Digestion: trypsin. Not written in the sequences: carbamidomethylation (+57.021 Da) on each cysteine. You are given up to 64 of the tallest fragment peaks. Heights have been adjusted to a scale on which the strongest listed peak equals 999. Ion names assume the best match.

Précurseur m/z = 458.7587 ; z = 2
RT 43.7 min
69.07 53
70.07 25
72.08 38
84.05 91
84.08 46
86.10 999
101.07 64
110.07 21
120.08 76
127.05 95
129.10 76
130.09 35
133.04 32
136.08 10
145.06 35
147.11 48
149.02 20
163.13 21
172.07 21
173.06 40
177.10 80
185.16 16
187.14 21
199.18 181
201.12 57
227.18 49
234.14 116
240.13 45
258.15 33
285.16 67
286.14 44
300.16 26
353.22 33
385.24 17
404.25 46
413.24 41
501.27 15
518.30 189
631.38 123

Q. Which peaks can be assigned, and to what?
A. 147.11: y1 | 234.14: y2 | 404.25: y4 | 518.30: y5 | 631.38: y6 | 173.06: b2 | 286.14: b3 | 129.10: y1-H2O | 130.09: y1-NH3 | 501.27: y5-NH3 | 145.06: a2 | 258.15: a3 | 172.07: internal NG | 199.18: internal II-CO | 201.12: internal IS | 227.18: internal II | 285.16: internal ING | 84.08: immonium K-NH3 | 86.10: immonium L/I

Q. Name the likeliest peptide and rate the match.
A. GDIINGISK
Probability: 0.99

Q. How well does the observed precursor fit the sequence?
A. Expected m/z 458.7585; deviation +0.3 ppm.

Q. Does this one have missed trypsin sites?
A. No, none.

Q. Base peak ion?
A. Identity of m/z 86.10: immonium L/I - the immonium ion of leucine or isoleucine.

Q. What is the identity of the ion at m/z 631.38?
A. That peak, m/z 631.38, is y6: the last 6 residues (INGISK), charge 1+.